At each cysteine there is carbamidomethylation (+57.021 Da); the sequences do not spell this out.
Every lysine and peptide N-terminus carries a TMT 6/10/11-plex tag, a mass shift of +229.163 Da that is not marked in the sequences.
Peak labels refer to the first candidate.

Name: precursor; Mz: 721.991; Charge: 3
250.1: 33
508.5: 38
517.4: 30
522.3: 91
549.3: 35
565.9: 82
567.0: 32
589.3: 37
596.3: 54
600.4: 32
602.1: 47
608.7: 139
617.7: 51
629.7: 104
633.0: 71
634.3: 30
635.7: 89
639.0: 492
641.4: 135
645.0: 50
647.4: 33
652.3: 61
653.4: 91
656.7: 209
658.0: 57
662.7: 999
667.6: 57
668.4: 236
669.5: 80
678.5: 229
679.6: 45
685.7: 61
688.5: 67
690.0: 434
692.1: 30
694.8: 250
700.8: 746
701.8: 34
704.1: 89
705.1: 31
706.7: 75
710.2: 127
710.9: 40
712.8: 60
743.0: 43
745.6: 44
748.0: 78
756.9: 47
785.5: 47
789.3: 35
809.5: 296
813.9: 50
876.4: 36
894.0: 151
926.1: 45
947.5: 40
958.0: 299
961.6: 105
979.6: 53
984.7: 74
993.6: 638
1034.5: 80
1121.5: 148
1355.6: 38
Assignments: 250.1 is y2 | 522.3 is b7++ | 549.3 is b3 | 565.9 is b8++ | 629.7 is y12++ | 639.0 is b16+++ | 645.0 is b10++ | 652.3 is y6 | 662.7 is b4 or b17+++ | 678.5 is y13++ | 688.5 is b11++ | 756.9 is b12++ | 785.5 is b13++ | 789.3 is y7 | 809.5 is b5 | 813.9 is b14++ | 876.4 is y8 | 894.0 is b15++ | 947.5 is y9 | 958.0 is b16++ | 993.6 is b17++ | 1034.5 is y10 | 1121.5 is y11 | 1355.6 is y13
ID: TM(ox)ALFPHSSASHGGCQAC
Conf.: very high
Runners-up: none in contention
Elemental formula: C86[13C]4H139N26[15N]O29S3
Calculated monoisotopic mass: 2162.9499 Da
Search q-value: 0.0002
Protein: Centrosomal protein of 72 kDa (CEP72, Q9P209)
Position in protein: 630-647
Observed mass: 2162.951 Da
Stretches of unproven order: T1-A3, L4-F5

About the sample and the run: The sample was taken from Homo sapiens. The sample: run type: fraction series; strain: Jurkat; material: cells; health: T-cell acute lymphoblastic leukemia cell line; time: 4 hours; tmt channels: vehicle (DMSO) x3, ALV1 1 µM, ALV2 1 µM; fraction: 16. The proteins had been digested by trypsin. How were the spectra acquired? On Orbitrap Fusion Lumos, using CID. MS2 resolution: low (0.5 m/z tolerance).